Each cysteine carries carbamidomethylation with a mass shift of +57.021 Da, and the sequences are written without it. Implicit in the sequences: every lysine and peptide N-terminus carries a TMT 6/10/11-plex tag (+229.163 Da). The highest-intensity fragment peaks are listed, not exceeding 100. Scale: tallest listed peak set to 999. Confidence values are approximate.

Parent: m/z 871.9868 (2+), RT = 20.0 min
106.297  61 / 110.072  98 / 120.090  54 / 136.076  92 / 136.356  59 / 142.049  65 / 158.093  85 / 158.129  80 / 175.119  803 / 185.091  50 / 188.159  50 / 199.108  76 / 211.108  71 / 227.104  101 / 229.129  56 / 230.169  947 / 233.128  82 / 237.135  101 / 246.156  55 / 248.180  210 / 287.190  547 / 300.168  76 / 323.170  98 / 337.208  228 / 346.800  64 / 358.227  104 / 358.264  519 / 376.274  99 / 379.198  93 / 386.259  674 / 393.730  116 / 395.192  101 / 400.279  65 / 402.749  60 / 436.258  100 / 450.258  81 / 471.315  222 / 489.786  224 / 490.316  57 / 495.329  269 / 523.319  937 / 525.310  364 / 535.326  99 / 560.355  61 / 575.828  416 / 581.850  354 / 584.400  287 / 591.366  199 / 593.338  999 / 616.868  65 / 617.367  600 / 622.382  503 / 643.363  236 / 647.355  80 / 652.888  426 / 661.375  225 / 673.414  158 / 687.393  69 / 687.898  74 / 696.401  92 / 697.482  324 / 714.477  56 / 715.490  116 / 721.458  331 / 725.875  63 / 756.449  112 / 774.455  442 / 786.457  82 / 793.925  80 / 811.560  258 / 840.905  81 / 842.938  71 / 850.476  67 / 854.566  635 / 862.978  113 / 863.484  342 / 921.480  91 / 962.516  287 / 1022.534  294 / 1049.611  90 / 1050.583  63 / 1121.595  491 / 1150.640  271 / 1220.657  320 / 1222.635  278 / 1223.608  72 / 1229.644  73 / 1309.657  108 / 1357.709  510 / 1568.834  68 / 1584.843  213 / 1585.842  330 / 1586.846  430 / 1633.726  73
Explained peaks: {"175.12": "y1", "246.16": "y2", "593.34": "y5", "921.48": "y8", "1022.53": "y9", "1121.60": "y10", "1220.66": "y11", "1357.71": "y12", "287.19": "b1", "386.26": "b2", "523.32": "b3", "622.38": "b4", "721.46": "b5", "1150.64": "b9", "575.83": "b9²⁺", "1568.83": "b13", "158.09": "y1-NH3", "229.13": "y2-NH3", "300.17": "y3-NH3", "358.26": "a2", "495.33": "a3", "862.98": "parent-H2O²⁺", "863.48": "parent-NH3²⁺", "237.14": "int VH", "110.07": "imm H", "136.08": "imm Y", "230.17": "tag ion"}
Proposed peptides: {"GVHVVTVNDYLAAR": "99%"}
Theoretical neutral mass: 1741.9678 Da
Precursor error: -5.0 ppm
Explained intensity: 49%
Bonds covered: 9 of 13
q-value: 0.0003

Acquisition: The sample under study is from Qipengyuania flava. Experimental condition: strain: 21-3; genome: CP032228; material: cells; genotype: wild type; medium: 2216E marine broth in artificial seawater. For digestion, trypsin was used. Acquired on Q Exactive Plus with HCD.